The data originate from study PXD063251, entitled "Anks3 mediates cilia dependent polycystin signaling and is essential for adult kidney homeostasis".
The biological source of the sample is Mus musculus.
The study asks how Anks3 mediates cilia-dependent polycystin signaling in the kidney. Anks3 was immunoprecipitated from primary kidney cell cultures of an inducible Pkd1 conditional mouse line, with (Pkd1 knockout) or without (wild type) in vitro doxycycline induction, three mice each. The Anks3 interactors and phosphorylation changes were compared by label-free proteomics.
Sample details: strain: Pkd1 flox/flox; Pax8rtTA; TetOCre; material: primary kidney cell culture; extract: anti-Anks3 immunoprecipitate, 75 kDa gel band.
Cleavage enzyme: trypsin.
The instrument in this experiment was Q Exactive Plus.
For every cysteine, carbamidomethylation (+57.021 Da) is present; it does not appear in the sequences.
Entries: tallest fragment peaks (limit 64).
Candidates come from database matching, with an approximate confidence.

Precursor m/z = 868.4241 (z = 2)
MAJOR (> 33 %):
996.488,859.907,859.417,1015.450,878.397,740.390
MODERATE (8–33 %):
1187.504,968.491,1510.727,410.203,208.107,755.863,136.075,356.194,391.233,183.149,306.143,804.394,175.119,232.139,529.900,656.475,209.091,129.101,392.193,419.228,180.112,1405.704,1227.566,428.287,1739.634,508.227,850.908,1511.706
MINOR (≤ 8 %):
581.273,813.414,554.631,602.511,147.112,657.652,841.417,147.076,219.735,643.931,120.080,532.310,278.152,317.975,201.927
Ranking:
- QPPLLGDHPAEYGEGR [0.99]
Formula: C76H114N22O25
Calculated mass: 1734.8325 Da
Share of listed intensity explained: 52%
Cleavages seen: 8 of 15
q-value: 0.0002
Protein: Heterogeneous nuclear ribonucleoprotein L (Hnrnpl, G5E924)
Protein positions: 295-310
What each peak is: 175.12 y1 | 232.14 y2 | 581.27 y5 | 878.40 y8 | 1015.45 y9 | 508.23 y9^2 | 1187.50 y11 | 1510.73 y14 | 755.86 y14^2 | 804.39 y15^2 | 208.11 b2-H2O | 209.09 b2-NH3 | 306.14 b3-NH3 | 419.23 b4-NH3 | 532.31 b5-NH3 | 841.42 b8-NH3 | 859.42 parent-H2O^2 | 859.91 parent-NH3^2 | 136.08 immonium Y